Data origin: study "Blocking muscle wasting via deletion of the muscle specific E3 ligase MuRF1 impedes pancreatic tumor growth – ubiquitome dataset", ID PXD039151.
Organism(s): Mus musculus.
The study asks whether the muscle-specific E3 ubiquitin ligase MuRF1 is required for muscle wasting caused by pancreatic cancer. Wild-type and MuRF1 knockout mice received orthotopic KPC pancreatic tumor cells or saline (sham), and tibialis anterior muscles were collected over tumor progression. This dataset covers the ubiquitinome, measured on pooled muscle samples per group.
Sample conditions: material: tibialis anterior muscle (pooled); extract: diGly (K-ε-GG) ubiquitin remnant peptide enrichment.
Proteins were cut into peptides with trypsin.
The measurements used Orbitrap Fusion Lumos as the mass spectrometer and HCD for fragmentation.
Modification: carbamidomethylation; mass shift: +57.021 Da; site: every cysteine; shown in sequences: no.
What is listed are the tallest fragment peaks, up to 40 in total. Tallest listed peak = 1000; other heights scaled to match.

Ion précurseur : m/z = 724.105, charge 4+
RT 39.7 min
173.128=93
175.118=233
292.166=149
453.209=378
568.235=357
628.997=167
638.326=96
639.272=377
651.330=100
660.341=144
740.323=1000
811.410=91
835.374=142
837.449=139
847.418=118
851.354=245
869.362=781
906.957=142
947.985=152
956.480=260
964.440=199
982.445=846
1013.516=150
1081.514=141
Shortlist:
#1 YKENYHQIKDKYTTVLETADYDR, probability 0.90
Theoretical neutral mass: 2892.3930 Da | Intensity explained: 80% | Backbone bonds with an ion: 10 of 22 | Source protein: Nebulin (Neb, A0A571BF58) | Position in protein: 5393-5415 | Protein's organism: Mus musculus | Measured neutral mass: 2892.391 Da
Assignments:
- y1, 175.12
- b2, 292.17
- y3, 453.21
- y4, 568.24
- y5, 639.27
- y6, 740.32
- b6, 835.37
- b13-H2O^2, 847.42
- y7-H2O, 851.35
- y7, 869.36
- b15^2, 956.48
- y8-H2O, 964.44
- y8, 982.45
- y9, 1081.51